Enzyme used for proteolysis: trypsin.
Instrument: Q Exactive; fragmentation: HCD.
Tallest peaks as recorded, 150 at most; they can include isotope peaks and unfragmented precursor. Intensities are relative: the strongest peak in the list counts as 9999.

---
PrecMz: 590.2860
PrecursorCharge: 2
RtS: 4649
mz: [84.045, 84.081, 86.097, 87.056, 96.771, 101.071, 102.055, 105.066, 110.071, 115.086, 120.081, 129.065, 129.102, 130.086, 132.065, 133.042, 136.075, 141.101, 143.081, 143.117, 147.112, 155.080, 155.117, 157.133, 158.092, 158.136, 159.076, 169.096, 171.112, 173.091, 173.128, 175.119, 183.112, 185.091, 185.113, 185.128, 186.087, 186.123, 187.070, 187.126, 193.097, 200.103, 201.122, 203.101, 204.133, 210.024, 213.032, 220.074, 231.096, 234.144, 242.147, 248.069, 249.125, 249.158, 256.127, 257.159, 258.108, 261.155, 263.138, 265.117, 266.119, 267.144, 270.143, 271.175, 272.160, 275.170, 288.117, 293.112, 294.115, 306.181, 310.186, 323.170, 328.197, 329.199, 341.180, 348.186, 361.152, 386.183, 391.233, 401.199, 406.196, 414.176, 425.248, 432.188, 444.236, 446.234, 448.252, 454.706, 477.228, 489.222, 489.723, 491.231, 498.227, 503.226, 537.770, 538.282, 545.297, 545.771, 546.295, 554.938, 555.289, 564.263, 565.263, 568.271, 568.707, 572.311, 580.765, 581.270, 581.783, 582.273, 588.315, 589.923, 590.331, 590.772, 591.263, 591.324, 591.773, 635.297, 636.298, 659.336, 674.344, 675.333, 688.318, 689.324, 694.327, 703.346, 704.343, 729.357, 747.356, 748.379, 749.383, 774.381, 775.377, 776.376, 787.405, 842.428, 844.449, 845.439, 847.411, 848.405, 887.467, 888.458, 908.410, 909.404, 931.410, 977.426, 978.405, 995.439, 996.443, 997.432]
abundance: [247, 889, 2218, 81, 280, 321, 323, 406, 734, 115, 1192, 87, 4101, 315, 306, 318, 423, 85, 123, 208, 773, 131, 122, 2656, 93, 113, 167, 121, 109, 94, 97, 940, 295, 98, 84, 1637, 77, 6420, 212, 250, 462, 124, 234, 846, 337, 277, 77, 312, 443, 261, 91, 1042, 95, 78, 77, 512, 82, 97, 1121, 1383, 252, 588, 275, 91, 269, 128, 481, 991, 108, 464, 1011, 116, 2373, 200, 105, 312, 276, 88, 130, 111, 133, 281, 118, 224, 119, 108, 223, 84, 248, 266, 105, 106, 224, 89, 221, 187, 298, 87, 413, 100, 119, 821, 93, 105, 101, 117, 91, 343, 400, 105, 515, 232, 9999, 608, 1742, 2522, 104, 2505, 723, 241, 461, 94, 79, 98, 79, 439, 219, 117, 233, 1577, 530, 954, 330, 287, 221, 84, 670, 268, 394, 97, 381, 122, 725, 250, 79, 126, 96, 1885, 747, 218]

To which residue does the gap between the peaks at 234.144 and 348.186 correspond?
Subtraction gives 114.042, which matches the residue mass of asparagine (N) (114.043).

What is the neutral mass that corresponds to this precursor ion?
1178.557 Da, the result of (m/z minus 1.00728) times 2.

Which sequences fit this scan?
ALSC[Carbamidomethyl]IASENSK
Conf.: near certain

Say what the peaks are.
84.045 E-H2O immonium, 84.081 K-NH3 immonium, 86.097 L/I immonium, 87.056 N immonium, 102.055 E immonium, 129.102 y1-H2O+, 130.086 y1-NH3+, 133.042 C(cam) immonium, 147.112 y1+, 157.133 a2+, 158.136 a2+ 13C, 185.128 b2+, 234.144 y2+, 272.160 b3+, 288.117 internal ASE, 348.186 y3+, 361.152 internal LSC[Carbamidomethyl], 401.199 internal IASE, 414.176 b4-H2O+, 432.188 b4+, 454.706 y8++, 477.228 y4+, 489.222 y9-H2O++, 489.723 y9-H2O++ 13C, 498.227 y9++, 564.263 y5+, 565.263 y5+ 13C, 635.297 y6+, 636.298 y6+ 13C, 703.346 b7+, 748.379 y7+, 749.383 y7+ 13C, 908.410 y8+, 977.426 y9-H2O+, 995.439 y9+, 996.443 y9+ 13C

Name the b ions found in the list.
b2, b3, b4 and b7.